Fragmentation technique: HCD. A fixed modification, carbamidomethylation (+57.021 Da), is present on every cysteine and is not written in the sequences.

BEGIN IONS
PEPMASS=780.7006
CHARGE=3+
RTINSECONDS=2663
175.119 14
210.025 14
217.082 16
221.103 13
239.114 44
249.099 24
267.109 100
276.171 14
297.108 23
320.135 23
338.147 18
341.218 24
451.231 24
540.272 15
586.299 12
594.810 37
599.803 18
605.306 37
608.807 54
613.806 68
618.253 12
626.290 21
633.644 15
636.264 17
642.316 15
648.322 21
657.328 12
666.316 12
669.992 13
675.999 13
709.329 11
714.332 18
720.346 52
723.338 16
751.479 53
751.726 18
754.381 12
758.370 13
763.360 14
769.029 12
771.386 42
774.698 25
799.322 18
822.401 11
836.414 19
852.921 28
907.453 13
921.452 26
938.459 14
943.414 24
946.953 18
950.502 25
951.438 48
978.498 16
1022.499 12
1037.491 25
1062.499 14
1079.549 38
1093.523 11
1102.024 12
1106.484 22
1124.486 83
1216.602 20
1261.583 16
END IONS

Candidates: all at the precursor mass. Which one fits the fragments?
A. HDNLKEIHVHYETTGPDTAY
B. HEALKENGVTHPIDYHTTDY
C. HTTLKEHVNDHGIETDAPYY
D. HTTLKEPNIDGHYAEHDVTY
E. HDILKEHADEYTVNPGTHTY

B
The counts of b and y ions that match are 2 for A, 20 for B, 2 for C, 2 for D and 1 for E.

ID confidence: 99%
Peaks accounted for:
m/z 297.108: y2
m/z 636.264: y5
m/z 799.322: y6
m/z 1124.486: y9
m/z 1037.491: y18++
m/z 1102.024: y19++
m/z 267.109: b2
m/z 338.147: b3
m/z 451.231: b4
m/z 822.401: b7
m/z 978.498: b9
m/z 1079.549: b10
m/z 540.272: b10++
m/z 1216.602: b11
m/z 608.807: b11++
m/z 657.328: b12++
m/z 771.386: b14++
m/z 852.921: b15++
m/z 921.452: b16++
m/z 1022.499: b18++
m/z 618.253: y5-H2O
m/z 1106.484: y9-H2O
m/z 1093.523: y19-NH3++
m/z 249.099: b2-H2O
m/z 320.135: b3-H2O
m/z 599.803: b11-H2O++
m/z 648.322: b12-H2O++
m/z 239.114: a2
m/z 950.502: a9
m/z 774.698: precursor-H2O+++
m/z 217.082: int TD
m/z 626.290: int PIDYH